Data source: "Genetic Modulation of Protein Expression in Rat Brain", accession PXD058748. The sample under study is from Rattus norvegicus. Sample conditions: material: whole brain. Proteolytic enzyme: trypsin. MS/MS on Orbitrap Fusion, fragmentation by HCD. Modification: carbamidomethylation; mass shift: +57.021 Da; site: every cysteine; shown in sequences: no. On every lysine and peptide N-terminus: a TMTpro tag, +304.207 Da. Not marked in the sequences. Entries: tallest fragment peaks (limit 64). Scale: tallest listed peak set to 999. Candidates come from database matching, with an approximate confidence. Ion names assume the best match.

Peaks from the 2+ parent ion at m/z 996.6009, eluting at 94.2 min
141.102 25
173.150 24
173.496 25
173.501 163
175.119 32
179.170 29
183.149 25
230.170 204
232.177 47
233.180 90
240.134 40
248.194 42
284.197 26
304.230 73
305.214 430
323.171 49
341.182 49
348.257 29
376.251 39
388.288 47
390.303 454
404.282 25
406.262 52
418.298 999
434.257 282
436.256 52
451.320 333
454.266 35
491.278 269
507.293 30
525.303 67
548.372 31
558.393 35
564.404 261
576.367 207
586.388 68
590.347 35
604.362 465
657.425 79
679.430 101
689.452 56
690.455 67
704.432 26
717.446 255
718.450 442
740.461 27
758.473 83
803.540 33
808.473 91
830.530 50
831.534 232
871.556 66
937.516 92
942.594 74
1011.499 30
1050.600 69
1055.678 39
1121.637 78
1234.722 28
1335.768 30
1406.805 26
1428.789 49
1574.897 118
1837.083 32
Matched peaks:
b1	418.298
a1	390.303
whole tag	305.214
y1	451.320
y2	564.404
y12	1574.897
y3	679.430
y5	937.516
y4	808.473
b5	758.473
b4	657.425
y7	1121.637
b7	942.594
y6	1050.600
b3	586.388
internal-PAATLA	525.303
b6	871.556
b11	1428.789
internal-PAAT	341.182
internal-PAA	240.134
b8	1055.678
a3	558.393
internal-PAATL	454.266
y9	1335.768
y8	1234.722
b5-H2O	740.461
y10	1406.805
Ranked matches:
#1 LPAATLALEEDLK, probability 99%
Modified residues: only the fixed ones | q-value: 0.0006